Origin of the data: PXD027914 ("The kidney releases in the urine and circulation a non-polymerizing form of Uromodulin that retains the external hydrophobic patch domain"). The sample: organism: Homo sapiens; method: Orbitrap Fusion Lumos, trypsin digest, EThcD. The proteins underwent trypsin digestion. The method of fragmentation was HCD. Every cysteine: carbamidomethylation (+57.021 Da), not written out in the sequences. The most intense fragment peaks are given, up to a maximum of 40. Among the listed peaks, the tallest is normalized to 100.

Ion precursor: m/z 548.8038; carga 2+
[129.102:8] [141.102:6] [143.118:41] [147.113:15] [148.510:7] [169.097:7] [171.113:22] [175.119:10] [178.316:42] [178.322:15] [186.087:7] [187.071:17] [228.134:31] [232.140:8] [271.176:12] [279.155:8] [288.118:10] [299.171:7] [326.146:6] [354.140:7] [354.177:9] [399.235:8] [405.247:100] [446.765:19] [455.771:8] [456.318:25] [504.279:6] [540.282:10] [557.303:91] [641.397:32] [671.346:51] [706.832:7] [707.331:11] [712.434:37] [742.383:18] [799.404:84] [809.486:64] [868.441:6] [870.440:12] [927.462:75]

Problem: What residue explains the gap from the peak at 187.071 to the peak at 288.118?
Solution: A gap of 101.047 fits threonine (T), residue mass 101.048.

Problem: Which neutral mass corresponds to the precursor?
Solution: 1095.593 Da, i.e. (m/z − 1.00728) × 2.

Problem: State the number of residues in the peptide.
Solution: 11 amino acid residues.

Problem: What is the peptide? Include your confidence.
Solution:
  ADTPAGQPVIK 99%

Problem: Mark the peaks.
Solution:
129.10 → y1-H2O
147.11 → y1
187.07 → b2
288.12 → b3
354.18 → internal-PAGQ
405.25 → y8++
446.77 → y9-H2O++
455.77 → y9++
456.32 → y4
504.28 → y10-H2O++
641.40 → y6
712.43 → y7
809.49 → y8
Further peaks fit a co-eluting peptide: GLGAGANPEVGR (2+, m/z 549.29): b2 171.11, y1 175.12, b3 228.13, y2 232.14, b4 299.17, y5 557.30, y6 671.35, y7 742.38, y8 799.40, y9 870.44, y10 927.46